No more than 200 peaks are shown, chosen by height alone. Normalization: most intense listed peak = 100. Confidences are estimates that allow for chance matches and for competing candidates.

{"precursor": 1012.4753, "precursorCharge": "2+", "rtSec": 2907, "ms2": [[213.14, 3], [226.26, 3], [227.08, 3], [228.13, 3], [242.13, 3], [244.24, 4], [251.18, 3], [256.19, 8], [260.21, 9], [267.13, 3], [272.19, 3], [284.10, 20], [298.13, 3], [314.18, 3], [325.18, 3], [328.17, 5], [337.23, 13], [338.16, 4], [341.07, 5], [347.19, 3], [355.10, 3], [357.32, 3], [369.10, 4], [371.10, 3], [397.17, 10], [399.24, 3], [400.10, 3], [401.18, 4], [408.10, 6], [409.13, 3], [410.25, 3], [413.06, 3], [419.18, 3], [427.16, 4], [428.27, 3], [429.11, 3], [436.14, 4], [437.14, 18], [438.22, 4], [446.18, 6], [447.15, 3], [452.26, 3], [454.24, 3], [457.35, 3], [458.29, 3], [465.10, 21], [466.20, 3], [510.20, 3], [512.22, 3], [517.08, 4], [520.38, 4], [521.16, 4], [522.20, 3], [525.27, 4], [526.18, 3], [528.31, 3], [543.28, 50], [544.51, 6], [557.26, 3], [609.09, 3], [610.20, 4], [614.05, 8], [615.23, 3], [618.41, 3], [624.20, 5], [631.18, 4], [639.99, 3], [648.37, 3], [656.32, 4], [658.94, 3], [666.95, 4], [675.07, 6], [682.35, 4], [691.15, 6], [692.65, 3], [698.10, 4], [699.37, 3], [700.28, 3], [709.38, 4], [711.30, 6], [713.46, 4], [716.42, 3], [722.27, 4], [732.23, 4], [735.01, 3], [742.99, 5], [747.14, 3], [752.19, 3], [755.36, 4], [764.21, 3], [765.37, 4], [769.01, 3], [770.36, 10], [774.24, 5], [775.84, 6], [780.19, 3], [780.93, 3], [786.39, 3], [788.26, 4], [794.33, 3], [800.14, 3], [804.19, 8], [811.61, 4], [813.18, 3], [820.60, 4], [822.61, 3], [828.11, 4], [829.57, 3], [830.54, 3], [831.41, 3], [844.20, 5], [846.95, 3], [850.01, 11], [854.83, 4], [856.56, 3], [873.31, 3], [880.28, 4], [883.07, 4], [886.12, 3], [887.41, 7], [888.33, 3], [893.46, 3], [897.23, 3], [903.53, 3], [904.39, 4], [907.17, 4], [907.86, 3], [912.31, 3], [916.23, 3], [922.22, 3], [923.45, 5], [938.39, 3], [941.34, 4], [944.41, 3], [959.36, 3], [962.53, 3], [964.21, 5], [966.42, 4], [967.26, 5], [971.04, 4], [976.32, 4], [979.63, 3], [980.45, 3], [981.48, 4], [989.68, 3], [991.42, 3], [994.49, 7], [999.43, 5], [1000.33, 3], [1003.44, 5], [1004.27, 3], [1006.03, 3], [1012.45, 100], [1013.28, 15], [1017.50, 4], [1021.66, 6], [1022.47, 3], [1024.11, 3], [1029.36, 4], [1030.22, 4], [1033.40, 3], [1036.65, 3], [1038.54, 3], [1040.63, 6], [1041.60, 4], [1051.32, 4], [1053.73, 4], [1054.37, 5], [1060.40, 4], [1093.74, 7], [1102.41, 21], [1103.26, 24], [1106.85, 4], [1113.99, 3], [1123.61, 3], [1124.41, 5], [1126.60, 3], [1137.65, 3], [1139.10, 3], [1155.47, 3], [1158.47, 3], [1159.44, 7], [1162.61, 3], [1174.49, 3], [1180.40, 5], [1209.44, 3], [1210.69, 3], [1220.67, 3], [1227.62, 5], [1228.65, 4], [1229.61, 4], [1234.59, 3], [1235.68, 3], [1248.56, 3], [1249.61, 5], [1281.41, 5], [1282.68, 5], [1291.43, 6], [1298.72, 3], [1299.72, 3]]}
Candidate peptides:
1) [Gln->pyro-Glu]-QSEHPELC[Carbamidomethyl]SETSIPWIK | 99%
Precursor error: +0.2 ppm
Share of listed intensity explained: 16%
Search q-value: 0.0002
Observed mass: 2022.936 Da
Order not fixed by the main ion series: Q1-E3, P5-E6, I16-K17
Fragment matches: y2 260.21, b3 328.17, a4 437.14, y3 446.18, b4 465.10, b4 M+1 466.20, y4 543.28, y5 656.32, b6 691.15, b7 804.19, y7 844.20, b8 964.21, precursor-H2O++ 1003.44, b9 1051.32, b10 1180.40, b11 1281.41

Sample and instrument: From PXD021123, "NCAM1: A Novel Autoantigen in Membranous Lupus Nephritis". Sample: Homo sapiens. The proteins had been digested by trypsin. Acquisition: HCD on Orbitrap Fusion Lumos. Fragment m/z values are accurate only to about 0.5.